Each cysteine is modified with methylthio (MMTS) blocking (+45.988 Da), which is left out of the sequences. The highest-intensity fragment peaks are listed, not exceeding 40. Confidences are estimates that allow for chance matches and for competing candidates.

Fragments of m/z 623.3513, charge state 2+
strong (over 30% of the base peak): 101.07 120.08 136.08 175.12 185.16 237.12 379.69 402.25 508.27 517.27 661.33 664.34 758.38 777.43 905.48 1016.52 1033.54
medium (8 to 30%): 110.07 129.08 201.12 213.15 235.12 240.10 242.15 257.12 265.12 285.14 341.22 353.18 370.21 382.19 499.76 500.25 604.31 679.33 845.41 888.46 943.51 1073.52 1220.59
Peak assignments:
y5: 664.34
y6: 777.43
y8: 1033.54
y8-H2O++: 508.27
y3: 402.25
imm Q: 101.07
y7: 905.48
imm F: 120.08
y4: 517.27
y1: 175.12
y8-NH3: 1016.52
y7-NH3: 888.46
int. QQ: 257.12
b3: 341.22
int. IQQ: 370.21
Interpretation: VIQQLFDNLR - 99%
Modifications: none; Intensity explained: 50%; Backbone bonds with an ion: 7 of 9; Residues the ladder does not order: V1-I2, N8-L9

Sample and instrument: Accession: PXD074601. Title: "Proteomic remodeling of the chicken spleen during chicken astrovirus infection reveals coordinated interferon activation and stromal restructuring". Sample source (organism): Gallus gallus. Recorded for this sample: strain: specific-pathogen-free White Leghorn; material: spleen; time: 4 days post-infection. The peptides come from proteins digested with trypsin. Data acquired on Q Exactive.